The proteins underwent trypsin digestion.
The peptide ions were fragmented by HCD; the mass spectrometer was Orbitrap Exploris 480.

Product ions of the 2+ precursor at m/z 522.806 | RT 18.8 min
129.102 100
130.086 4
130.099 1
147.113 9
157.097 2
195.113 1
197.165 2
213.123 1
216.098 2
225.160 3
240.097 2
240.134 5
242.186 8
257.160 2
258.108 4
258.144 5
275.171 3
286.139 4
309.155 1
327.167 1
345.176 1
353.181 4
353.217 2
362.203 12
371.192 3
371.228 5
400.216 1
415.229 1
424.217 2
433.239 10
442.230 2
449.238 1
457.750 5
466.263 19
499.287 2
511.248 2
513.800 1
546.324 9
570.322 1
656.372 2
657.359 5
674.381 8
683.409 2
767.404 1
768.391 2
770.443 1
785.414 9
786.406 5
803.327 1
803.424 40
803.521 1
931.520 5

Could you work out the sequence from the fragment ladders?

Given a precursor m/z of 522.806 and a charge of 2+, the neutral mass equals 1043.597 Da.

Starting from water plus a proton (19.018), the y series reads from the C-terminus:
y1 147.113: +128.095 = K
y2 275.171: +128.058 = Q
y3 362.203: +87.032 = S
y4 433.239: +71.036 = A
y5 546.324: +113.085 = L/I
y6 674.381: +128.057 = Q
y7 803.424: +129.043 = E
y8 931.520: +128.096 = K
From the last y ion up to MH+: 113.08 = L/I

b series (read from the N-terminus; start 1.007, a proton):
b2 242.186: +241.179 = a gap, perhaps K + L/I
b3 371.228: +129.042 = E
b4 499.287: +128.059 = Q
b6 683.409: +184.122 = a gap, perhaps A + L/I
b7 770.443: +87.034 = S
Last b ion to whole peptide (MH+, less water): 256.15 = a gap, perhaps K + Q

This spectrum was matched to LKEQLASQK, which has a computed mass of 1043.598 Da. The masses do not tell L from I, so that choice is not read from the ladders.

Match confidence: 99%
Identified fragments: 147.113 -> y1 +K, 275.171 -> y2 +Q, 362.203 -> y3 +S, 433.239 -> y4 +A, 546.324 -> y5 +L, 674.381 -> y6 +Q, 803.424 -> y7 +E, 931.520 -> y8 +K, 466.263 -> y8²⁺, 242.186 -> b2 +LK, 371.228 -> b3 +E, 499.287 -> b4 +Q, 683.409 -> b6 +LA, 770.443 -> b7 +S, 129.102 -> y1-H2O, 130.086 -> y1-NH3, 257.160 -> y2-H2O, 258.144 -> y2-NH3, 345.176 -> y3-NH3, 415.229 -> y4-H2O, 656.372 -> y6-H2O, 657.359 -> y6-NH3, 785.414 -> y7-H2O, 457.750 -> y8-NH3²⁺, 225.160 -> b2-NH3, 353.217 -> b3-H2O, 513.800 -> parent-H2O²⁺, 216.098 -> int(SQ), 240.097 -> int(EQ-H2O), 258.108 -> int(EQ), 353.181 -> int(EQL-H2O), 371.192 -> int(EQL), 400.216 -> int(QLAS), 442.230 -> int(EQLA)